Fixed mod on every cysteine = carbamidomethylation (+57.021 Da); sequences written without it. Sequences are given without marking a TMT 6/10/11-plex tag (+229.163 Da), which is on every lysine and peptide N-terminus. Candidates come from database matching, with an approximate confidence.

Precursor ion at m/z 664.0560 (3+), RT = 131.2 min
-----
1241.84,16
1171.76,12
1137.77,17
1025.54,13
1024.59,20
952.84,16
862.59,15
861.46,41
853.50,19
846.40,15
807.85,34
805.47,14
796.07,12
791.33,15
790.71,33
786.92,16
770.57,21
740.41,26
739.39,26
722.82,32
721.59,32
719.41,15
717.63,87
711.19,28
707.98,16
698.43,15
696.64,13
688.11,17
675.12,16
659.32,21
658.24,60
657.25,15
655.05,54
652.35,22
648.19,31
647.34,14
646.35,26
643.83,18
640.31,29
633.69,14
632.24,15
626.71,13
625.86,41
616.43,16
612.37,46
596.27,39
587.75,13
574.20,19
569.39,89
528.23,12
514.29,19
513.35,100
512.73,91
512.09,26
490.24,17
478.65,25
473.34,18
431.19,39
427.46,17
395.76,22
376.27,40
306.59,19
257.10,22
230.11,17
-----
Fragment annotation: y1 +K 376.27 | y2 +H 513.35 | y3 +V 612.37 | y4 +Q 740.41 | y5 +I 853.50 | y5^2 427.46 | b5 719.41 | b7 +AA 861.46 | b7^2 431.19 | b8 +Y 1024.59 | b8^2 512.73 | b9^2 +L 569.39 | b10^2 +I 625.86 | b12^2 +QV 739.39 | b13^2 +H 807.85 | precursor-H2O^3 658.24 | y2 M+1 514.29 | b7 M+1 862.59 | b8 M+1 1025.54
Proposed peptide: SATMVAAYLIQVHK
Confidence: 99%
Elemental formula: C85[13C]8H154N20[15N]2O23S; Theoretical neutral mass: 1989.1487 Da; Precursor mass error: -1.3 ppm; Share of listed intensity explained: 43%; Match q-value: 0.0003; Protein match: Phosphatidylglycerophosphatase and protein-tyrosine phosphatase 1 (PTPMT1, Q8WUK0); Organism: Homo sapiens; Observed mass: 1989.146 Da

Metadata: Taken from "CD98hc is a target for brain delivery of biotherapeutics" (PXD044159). Organism: Homo sapiens. The digestion used trypsin. How were the spectra acquired? On Orbitrap Fusion, using CID. Fragment m/z values are accurate only to about 0.5.